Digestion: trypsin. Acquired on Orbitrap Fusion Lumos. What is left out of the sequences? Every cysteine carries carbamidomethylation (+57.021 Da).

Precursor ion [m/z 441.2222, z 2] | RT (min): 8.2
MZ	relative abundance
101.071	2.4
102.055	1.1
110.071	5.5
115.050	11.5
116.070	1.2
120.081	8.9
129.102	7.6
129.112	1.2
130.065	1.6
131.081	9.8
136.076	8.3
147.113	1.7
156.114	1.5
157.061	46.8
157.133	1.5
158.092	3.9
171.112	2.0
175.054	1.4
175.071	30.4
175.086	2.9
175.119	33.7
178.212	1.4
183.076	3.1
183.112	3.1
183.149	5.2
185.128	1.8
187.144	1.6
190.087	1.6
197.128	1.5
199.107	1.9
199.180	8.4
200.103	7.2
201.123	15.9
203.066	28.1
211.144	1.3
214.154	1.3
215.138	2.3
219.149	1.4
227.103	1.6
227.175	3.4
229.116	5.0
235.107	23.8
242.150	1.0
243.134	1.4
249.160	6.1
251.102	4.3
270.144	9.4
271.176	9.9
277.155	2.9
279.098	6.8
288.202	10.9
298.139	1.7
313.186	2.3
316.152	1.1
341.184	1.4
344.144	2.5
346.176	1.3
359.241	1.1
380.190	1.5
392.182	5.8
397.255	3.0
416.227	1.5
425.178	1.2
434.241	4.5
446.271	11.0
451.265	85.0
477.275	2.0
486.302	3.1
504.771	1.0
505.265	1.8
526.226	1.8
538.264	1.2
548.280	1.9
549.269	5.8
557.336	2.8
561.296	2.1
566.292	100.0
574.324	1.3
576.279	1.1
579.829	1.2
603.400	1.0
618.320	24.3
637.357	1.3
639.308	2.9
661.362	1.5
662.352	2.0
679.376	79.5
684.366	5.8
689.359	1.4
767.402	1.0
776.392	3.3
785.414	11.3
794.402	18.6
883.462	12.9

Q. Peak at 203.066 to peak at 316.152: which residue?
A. gap=113.086; residue=leucine or isoleucine (L/I); residue mass=113.084

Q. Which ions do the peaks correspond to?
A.
| m/z | ion |
|---|---|
| 129.112 | R immonium |
| 136.076 | Y immonium |
| 158.092 | y1-NH3+ |
| 175.071 | a2+ |
| 175.119 | y1+ |
| 201.123 | int(DL-CO) |
| 203.066 | b2+ |
| 229.116 | int(DL) |
| 249.160 | int(YI-CO) |
| 251.102 | int(DY-CO) |
| 271.176 | y2-NH3+ |
| 277.155 | int(YI) |
| 279.098 | int(DY) |
| 288.202 | y2+ |
| 298.139 | b3-H2O+ |
| 316.152 | b3+ |
| 344.144 | int(DLD) |
| 392.182 | int(LDY) |
| 434.241 | y3-NH3+ |
| 451.265 | y3+ |
| 505.265 | int(LDYI) |
| 548.280 | y4-H2O+ |
| 549.269 | y4-NH3+ |
| 566.292 | y4+ |
| 661.362 | y5-H2O+ |
| 662.352 | y5-NH3+ |
| 679.376 | y5+ |
| 776.392 | y6-H2O+ |
| 794.402 | y6+ |

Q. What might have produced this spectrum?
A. SDLDYIR
Est. probability: 99%
Alternative assignments: none in contention

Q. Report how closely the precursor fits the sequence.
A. The calculated m/z equals 441.2218; accordingly, the error equals +0.9 ppm.

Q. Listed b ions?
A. b2 and b3.

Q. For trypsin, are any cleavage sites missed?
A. No site was missed.

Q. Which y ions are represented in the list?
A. y1, y2, y3, y4, y5 and y6.